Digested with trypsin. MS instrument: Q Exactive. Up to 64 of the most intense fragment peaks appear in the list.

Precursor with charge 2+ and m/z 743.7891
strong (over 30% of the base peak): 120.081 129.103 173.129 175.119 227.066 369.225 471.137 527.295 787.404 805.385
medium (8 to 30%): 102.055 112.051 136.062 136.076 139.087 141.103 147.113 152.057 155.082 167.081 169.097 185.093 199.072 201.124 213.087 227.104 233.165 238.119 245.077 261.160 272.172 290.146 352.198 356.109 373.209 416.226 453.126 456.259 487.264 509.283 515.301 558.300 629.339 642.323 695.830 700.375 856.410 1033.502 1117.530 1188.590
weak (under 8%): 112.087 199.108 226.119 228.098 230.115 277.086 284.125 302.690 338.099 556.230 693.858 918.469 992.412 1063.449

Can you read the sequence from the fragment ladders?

Taking the precursor at m/z 743.7891 with its charge of 2+, we get a neutral mass of 1485.564 Da.

Reading the y ions from the C-terminus, with water plus a proton (19.018) as the start:
y1 175.119: +156.101 = R
y2 272.172: +97.053 = P
y3 369.225: +97.053 = P
y4 456.259: +87.034 = S
y5 527.295: +71.036 = A
y6 642.323: +115.028 = D
y7 805.385: +163.062 = Y
y8 918.469: +113.084 = L/I
y9 1033.502: +115.033 = D
Gap between the last y ion and the whole peptide (MH+): 453.07 = a gap that this step does not resolve

What the steps support is <gap 453.07>DLYDASPPR; they leave the rest open. Read L as L or I.

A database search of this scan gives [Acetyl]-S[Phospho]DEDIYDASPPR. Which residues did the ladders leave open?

453.07 = [Acetyl]-S[Phospho]DE (calculated 453.078)
Calculated mass 1485.566 Da; observed 1485.564 Da.

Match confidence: 99%
Ion assignments: Imm-E = 102.055 | Imm-R-NH3 = 112.087 | Imm-Y = 136.076 | y1+ = 175.119 | b2-H3PO4+ = 227.066 | y2+ = 272.172 | y3-NH3+ = 352.198 | b3-H3PO4+ = 356.109 | y3+ = 369.225 | y4+ = 456.259 | b4-H3PO4+ = 471.137 | y5-H2O+ = 509.283 | y5+ = 527.295 | y6+ = 642.323 | y7+ = 805.385 | y8+ = 918.469 | y9+ = 1033.502